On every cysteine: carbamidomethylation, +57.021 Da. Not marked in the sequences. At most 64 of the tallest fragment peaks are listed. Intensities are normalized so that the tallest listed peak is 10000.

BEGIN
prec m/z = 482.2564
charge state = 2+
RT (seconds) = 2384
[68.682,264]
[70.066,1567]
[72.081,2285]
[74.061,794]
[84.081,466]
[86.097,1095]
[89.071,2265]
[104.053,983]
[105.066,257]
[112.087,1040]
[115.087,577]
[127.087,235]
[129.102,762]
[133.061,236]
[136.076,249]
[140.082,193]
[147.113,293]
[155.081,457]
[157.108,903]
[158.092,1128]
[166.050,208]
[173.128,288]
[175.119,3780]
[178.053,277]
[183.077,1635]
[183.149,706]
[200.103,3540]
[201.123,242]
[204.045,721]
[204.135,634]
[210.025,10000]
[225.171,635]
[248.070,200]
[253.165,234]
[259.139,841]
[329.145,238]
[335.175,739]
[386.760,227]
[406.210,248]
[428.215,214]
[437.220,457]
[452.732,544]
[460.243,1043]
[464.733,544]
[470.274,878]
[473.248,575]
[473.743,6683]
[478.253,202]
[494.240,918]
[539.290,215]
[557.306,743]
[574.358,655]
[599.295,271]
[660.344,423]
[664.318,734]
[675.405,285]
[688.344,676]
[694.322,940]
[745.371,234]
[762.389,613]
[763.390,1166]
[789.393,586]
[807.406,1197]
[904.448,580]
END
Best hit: RLAESMTR, probability 0.99
PTMs: none
Mass error: +1.6 ppm
Intensity explained: 39%
Bonds covered: 6 of 7
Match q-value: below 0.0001
Organism: Pseudomonas aeruginosa
Precursor neutral mass: 962.498 Da
Peak labels:
| m/z | ion |
|---|---|
| 473.74 | parent-NH3++ |
| 175.12 | y1 |
| 807.41 | y7 |
| 158.09 | y1-NH3 |
| 86.10 | imm L/I |
| 112.09 | imm R-NH3 |
| 104.05 | imm M |
| 694.32 | y6 |
| 494.24 | y4 |
| 157.11 | y1-H2O |
| 470.27 | b4 |
| 259.14 | y2-NH3 |
| 74.06 | imm T |
| 557.31 | b5 |
| 688.34 | b6 |
| 789.39 | b7 |
| 473.25 | parent-H2O++ |
| 253.17 | b2-NH3 |
| 539.29 | b5-H2O |

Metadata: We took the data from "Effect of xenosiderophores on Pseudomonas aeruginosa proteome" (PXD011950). Sample from Pseudomonas aeruginosa PAO1. Sample details: strain: PAO1; material: cell lysate; medium: iron-starvation medium. The digest was prepared with trypsin. Acquired on Q Exactive.